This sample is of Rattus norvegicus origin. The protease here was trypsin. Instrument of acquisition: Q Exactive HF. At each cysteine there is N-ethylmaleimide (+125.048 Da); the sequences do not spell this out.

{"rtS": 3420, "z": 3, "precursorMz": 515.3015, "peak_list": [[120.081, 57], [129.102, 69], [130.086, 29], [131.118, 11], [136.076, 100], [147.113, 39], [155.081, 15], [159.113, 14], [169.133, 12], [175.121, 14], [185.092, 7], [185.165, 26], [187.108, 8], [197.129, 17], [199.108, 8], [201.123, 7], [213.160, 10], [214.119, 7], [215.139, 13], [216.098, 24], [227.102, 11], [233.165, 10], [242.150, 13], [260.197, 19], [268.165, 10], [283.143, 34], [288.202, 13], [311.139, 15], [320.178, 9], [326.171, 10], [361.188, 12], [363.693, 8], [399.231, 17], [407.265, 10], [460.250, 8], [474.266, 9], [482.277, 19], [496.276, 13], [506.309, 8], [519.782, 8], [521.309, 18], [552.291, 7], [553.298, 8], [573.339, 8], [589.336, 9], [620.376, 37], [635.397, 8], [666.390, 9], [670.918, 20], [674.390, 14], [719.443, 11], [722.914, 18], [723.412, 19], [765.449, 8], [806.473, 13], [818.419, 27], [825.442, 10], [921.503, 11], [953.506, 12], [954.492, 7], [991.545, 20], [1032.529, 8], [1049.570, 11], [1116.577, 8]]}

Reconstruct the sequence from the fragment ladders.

The precursor at m/z 515.3015 with charge 3+ has a neutral mass of 1542.883 Da.

y ladder from the C-terminus, baseline water + proton = 19.018:
y1 147.113: +128.095 = K
y2 260.197: +113.084 = L/I
y3 407.265: +147.068 = F
y4 521.309: +114.044 = N
y5 620.376: +99.067 = V
y6 719.443: +99.067 = V
y7 806.473: +87.030 = S
y8 921.503: +115.030 = D
y9 1049.570: +128.067 = Q
Step from the last y ion to MH+: 494.32 = a gap (residues unknown)

With a proton (1.007) as the starting point, the b ladder from the N-terminus reads:
b2 197.129: +196.122 = a gap, perhaps P + V
b 825.442: +628.313 = a gap (residues unknown)

Across the two ladders, b 197.129 to the complement of y 1049.570: 298.20 = a gap (residues unknown)

That gives (196.122 Da)(298.20 Da)QDSVVNFLK; these steps do not settle the rest. L = Leu or Ile.

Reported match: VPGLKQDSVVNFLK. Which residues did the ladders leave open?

The gap of 196.122 is VP, calculated 196.121.
The gap of 298.20 is GLK, calculated 298.200.
Its calculated mass is 1542.877 Da, and the precursor gives 1542.883.

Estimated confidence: almost certain, 99%
Annotation: [(120.081, "imm F"), (129.102, "y1-H2O"), (130.086, "y1-NH3"), (147.113, "y1"), (169.133, "a2"), (197.129, "b2"), (260.197, "y2"), (268.165, "PGL internal"), (361.188, "VNF internal"), (407.265, "y3"), (482.277, "y13 3+"), (521.309, "y4"), (589.336, "y10 2+"), (620.376, "y5"), (674.390, "y12 2+"), (719.443, "y6"), (722.914, "y13 2+"), (723.412, "y13 2+ M+1"), (806.473, "y7"), (825.442, "b8"), (921.503, "y8"), (1032.529, "y9-NH3"), (1049.570, "y9")]